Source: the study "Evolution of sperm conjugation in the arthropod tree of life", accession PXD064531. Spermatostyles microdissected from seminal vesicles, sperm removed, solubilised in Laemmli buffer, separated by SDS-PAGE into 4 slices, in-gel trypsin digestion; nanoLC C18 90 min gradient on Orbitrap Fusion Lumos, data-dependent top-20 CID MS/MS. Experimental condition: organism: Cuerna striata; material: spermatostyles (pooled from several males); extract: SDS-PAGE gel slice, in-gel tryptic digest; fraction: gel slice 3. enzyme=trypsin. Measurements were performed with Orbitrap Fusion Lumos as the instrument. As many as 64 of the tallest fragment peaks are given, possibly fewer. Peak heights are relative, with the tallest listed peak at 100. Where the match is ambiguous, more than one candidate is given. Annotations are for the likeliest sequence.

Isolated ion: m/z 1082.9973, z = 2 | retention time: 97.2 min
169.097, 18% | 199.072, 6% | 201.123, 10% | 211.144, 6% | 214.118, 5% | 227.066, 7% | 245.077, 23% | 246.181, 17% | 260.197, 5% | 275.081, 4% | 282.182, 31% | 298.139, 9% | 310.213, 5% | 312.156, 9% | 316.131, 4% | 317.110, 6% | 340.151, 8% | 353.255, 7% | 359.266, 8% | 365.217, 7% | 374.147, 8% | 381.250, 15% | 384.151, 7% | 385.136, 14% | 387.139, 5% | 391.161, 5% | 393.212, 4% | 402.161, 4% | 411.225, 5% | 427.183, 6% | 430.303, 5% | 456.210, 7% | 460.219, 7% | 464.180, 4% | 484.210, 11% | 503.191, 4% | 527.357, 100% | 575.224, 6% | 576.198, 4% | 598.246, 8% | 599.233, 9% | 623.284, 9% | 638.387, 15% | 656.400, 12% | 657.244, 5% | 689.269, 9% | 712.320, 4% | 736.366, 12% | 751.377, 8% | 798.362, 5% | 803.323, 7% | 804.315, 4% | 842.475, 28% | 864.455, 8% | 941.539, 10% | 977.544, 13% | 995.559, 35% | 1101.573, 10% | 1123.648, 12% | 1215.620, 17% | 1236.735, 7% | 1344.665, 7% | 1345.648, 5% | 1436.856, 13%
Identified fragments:
246.181: y2
359.266: y3
430.303: y4
527.357: y5
656.400: y6
842.475: y7
941.539: y8
1101.573: y9
1215.620: y10
1344.665: y11
245.077: b2
638.387: y6-H2O
227.066: b2-H2O
340.151: b3-H2O
427.183: b4-H2O
657.244: b6-NH3
803.323: b7-H2O
804.315: b7-NH3
169.097: internal PA
201.123: internal IS
275.081: internal NC(cam)
282.182: internal PAI
298.139: internal EPA
316.131: internal WE
317.110: internal SDN
374.147: internal NC(cam)V
381.250: internal PAIV
391.161: internal NFE
411.225: internal EPAI
464.180: internal SDNF
503.191: internal ENC(cam)V
First choice: EDISDNFENC(cam)VWEPAIVK
ID confidence: 0.99
Not ruled out: none found
Mods: carbamidomethylation on C10; Molecular formula: C95H141N23O33S; Mass error: +0.8 ppm; Matched intensity: 60%; Bond coverage: 11 of 17; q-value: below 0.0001; From protein: T-complex protein 1 subunit eta (g.26157, A0A1B6F0B1); Residues: 481-498